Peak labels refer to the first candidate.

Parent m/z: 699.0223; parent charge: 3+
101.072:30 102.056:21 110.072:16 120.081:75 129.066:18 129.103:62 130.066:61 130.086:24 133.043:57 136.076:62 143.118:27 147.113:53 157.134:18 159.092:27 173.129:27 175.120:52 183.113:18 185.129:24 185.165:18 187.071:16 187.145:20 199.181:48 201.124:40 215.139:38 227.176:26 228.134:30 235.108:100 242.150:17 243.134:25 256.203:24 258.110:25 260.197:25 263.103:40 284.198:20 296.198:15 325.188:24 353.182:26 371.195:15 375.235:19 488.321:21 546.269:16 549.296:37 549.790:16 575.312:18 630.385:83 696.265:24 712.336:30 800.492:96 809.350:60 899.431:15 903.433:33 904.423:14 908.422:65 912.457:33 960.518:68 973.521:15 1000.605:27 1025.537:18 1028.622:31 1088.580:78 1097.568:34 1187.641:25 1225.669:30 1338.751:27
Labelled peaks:
ion	m/z
y1 +K	147.113
y2 +I	260.197
y3++ +I	187.145
y6 +GAE	630.385
y8 +GL	800.492
y9 +C[Carbamidomethyl]	960.518
y11 +GA	1088.580
y12 +V	1187.641
b6	696.265
b7 +L	809.350
b8 +V	908.422
y1-H2O	129.103
y1-NH3	130.086
internal VGA	228.134
internal LGA	242.150
internal GAE	258.110
internal LGAE	371.195
immonium E	102.056
immonium C(cam)	133.043
immonium Y	136.076
Top candidate: YGC[Carbamidomethyl]TDVLVVGAC[Carbamidomethyl]GLGAEIIK - 99%
Modified residues: carbamidomethylation on C3 and carbamidomethylation on C12; Theoretical neutral mass: 2094.0489 Da; Explained intensity: 41%; Protein match: Ubiquitin-activating enzyme E1, putative (Tb08.26A17.680, Q57XC5); Organism: Trypanosoma brucei; Observed mass: 2094.045 Da

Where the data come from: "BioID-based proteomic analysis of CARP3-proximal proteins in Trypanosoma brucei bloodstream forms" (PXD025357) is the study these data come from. Biological source: Trypanosoma brucei. Sample details: material: cells; time: bloodstream form. Proteolysis was carried out with trypsin. Source instrument: Q Exactive. These are deconvoluted peaks, so an ion of higher charge, the precursor included, can appear at its 1+ m/z.